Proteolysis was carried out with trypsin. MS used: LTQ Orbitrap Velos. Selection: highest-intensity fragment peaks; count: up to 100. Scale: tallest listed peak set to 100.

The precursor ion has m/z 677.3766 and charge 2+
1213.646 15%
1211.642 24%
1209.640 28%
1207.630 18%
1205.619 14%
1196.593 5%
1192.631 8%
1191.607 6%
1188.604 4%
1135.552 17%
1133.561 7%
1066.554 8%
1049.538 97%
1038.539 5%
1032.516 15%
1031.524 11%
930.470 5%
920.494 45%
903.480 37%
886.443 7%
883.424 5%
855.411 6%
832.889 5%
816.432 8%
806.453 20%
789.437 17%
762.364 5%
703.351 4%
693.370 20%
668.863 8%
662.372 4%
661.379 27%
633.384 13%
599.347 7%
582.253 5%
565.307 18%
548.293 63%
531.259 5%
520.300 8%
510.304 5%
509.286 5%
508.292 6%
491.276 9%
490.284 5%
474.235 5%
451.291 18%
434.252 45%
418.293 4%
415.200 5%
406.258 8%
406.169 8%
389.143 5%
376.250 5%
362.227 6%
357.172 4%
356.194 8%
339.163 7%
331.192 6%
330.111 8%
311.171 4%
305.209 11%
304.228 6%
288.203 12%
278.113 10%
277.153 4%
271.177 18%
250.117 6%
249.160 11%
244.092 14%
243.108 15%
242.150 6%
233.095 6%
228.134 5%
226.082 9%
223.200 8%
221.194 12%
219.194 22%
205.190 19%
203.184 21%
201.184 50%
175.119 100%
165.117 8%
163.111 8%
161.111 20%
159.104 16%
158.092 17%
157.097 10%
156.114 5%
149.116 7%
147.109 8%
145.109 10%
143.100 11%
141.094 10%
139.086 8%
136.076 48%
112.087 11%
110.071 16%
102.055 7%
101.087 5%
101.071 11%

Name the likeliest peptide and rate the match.
(+304.21)-ENIQNYIR
Confidence: high

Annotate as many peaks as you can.
y1 (175.119), b2 (548.293), Y immonium (136.076), y7 (920.494), b1 (434.252), b5 (903.480), b3 (661.379), y6 (806.453), y5 (693.370), y4 (565.307), y2-NH3 (271.177), b4 (789.437), y1-NH3 (158.092), internal QN (243.108), a3 (633.384), y2 (288.203), Q immonium (101.071), internal YI-CO (249.160), R-NH3 immonium (112.087), internal NY (278.113), a2 (520.300), internal NIQ (356.194), a1 (406.258), internal QNY (406.169), b6 (1066.554), prec-NH3++ (668.863), b5-NH3 (886.443), E immonium (102.055), internal IQ (242.150), internal NY-CO (250.117), internal NI (228.134), internal YI (277.153)

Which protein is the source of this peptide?
thioredoxin-disulfide reductase (NADPH) (PHATRDRAFT_51055, B7G326), residues 245 to 252.

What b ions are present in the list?
b1, b2, b3, b4, b5 and b6.

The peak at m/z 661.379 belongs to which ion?
Peak m/z 661.379 -> b3: the first 3 residues (ENI), charge 1+.